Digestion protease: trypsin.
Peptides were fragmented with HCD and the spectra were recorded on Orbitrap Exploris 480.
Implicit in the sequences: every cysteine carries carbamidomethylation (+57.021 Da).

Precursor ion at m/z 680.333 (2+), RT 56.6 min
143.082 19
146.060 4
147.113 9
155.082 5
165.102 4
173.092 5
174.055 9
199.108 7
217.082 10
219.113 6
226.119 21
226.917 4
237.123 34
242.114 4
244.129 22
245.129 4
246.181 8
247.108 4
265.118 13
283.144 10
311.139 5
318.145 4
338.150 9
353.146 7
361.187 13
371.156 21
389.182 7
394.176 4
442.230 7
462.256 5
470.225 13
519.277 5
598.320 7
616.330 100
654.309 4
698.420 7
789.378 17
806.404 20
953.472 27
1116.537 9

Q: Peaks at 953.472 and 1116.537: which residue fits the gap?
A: The difference is 163.065, which corresponds to tyrosine (Y), residue mass 163.063.

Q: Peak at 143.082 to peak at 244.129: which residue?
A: For a gap of 101.047, the match is threonine (T), with residue mass 101.048.

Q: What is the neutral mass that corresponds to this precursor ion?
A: 1358.651 Da. Working: subtract the proton mass 1.00728 from the m/z, then multiply by 2.

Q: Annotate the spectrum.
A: 616.330 y6 | 237.123 TY-28 internal | 953.472 y8 | 244.129 b3 | 226.119 b3-18 | 371.156 PGSE internal | 806.404 y7 | 143.082 b2 | 789.378 y7-17 | 470.225 PGSEV internal | 265.118 TY internal | 217.082 SE internal | 283.144 YF-28 internal | 1116.537 y9 | 338.150 FW[Trp->Kynurenin] internal | 147.113 y1 | 246.181 y2 | 389.182 b4-18 | 598.320 y6-18 | 519.277 y5 | 462.256 y4 | 311.139 YF internal | 155.082 PG internal | 173.092 AT internal | 247.108 TY-18 internal | 242.114 PGS internal

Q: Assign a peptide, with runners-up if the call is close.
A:
#1 AATYFW[Trp->Kynurenin]PGSEVK: 90%

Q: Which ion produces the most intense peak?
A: Identity of m/z 616.330: y6 - the last 6 residues (PGSEVK), charge 1+.

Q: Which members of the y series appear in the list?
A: y1, y2, y4, y5, y6, y7, y8 and y9.

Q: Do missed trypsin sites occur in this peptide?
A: There are none.

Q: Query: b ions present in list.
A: b2 and b3.